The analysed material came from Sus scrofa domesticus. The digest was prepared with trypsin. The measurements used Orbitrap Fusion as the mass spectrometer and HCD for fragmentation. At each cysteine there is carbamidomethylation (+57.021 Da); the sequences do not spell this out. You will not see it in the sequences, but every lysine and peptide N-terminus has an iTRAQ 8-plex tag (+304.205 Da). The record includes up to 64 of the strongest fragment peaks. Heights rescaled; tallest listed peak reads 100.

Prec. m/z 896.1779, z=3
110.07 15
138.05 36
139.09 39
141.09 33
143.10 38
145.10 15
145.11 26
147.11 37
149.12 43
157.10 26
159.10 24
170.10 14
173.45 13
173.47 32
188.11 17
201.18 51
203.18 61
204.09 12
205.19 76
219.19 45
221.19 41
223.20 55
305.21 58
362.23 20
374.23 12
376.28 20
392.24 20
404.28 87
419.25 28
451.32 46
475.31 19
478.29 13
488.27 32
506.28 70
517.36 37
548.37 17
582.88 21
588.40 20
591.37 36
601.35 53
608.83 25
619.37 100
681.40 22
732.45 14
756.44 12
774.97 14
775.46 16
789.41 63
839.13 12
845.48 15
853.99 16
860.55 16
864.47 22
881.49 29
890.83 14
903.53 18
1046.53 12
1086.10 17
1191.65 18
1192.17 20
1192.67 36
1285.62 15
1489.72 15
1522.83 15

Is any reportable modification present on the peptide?
No, nothing to report.

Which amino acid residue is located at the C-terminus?
Lysine (K)

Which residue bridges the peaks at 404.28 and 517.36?
The step is 113.08; leucine or isoleucine (L/I) has residue mass 113.08 and matches it.

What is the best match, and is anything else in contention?
VLASGKPAESSAVAETEK
Assignment confidence: 99%
Next best: n/a

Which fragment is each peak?
ion	m/z
y1	451.32
y3	681.40
y5	881.49
b1	404.28
b2	517.36
b3	588.40
b5	732.45
b6^2+	582.88
b10^2+	774.97
b12^2+	853.99
b13^2+	903.53
y5-NH3	864.47
b12-NH3^2+	845.48
a1	376.28

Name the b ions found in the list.
b1, b2, b3, b5, b6, b10, b12 and b13.